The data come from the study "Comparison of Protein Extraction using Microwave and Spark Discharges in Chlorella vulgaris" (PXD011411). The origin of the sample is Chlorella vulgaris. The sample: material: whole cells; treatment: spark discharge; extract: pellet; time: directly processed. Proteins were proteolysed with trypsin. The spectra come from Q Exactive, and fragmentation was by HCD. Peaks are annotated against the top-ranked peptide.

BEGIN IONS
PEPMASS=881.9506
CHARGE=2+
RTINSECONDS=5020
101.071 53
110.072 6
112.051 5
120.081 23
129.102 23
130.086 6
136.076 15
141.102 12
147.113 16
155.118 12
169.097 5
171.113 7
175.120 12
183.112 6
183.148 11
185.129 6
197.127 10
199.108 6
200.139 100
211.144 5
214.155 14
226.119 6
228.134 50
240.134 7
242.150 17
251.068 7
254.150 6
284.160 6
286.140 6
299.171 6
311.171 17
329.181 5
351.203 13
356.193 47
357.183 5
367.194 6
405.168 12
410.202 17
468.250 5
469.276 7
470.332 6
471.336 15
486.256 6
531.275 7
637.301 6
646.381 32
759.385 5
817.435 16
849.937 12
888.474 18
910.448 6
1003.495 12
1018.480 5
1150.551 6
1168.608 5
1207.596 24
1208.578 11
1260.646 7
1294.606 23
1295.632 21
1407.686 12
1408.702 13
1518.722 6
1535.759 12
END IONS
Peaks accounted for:
m/z 147.113: y1+
m/z 646.381: y6+
m/z 817.435: y8+
m/z 888.474: y9+
m/z 1150.551: y11+
m/z 1207.596: y12+
m/z 1294.606: y13+
m/z 1407.686: y14+
m/z 1535.759: y15+
m/z 228.134: b2+
m/z 356.193: b3+
m/z 469.276: b4+
m/z 1003.495: b10+
m/z 129.102: y1-H2O+
m/z 130.086: y1-NH3+
m/z 1518.722: y15-NH3+
m/z 759.385: y15-H2O++
m/z 101.071: a1+
m/z 200.139: a2+
m/z 171.113: int(PT-CO)
m/z 199.108: int(PT)
m/z 214.155: int(QL-CO)
m/z 242.150: int(QL)
m/z 286.140: int(PTS)
m/z 311.171: int(QLS-H2O)
m/z 329.181: int(QLS)
m/z 120.081: imm(F)
Assignment: (cam)-AVQLSGFDAGNPTSTIK
Confidence in the match: 70%
Measured neutral mass: 1761.887 Da